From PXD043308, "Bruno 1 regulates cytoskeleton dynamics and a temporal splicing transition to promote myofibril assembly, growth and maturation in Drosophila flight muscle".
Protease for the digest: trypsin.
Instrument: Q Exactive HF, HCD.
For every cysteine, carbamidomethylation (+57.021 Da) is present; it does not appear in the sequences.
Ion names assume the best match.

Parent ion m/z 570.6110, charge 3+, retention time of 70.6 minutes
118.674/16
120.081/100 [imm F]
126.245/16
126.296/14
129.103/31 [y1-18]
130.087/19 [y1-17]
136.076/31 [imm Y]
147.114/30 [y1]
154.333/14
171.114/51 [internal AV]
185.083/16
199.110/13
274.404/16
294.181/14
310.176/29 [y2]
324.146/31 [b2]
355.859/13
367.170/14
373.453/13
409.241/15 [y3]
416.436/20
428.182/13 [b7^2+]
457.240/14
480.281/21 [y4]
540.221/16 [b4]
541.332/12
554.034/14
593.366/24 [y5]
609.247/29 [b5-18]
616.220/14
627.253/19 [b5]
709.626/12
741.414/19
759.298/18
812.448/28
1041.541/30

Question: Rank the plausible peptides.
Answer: HWTDSLDDFLAVYK (99%)

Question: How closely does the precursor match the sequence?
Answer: Calculation gives m/z 570.6105, hence an error of +0.9 ppm.

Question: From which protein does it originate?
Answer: Sodium/potassium-transporting ATPase subunit beta-2 (nrv2, Q24048), residues 125 to 138.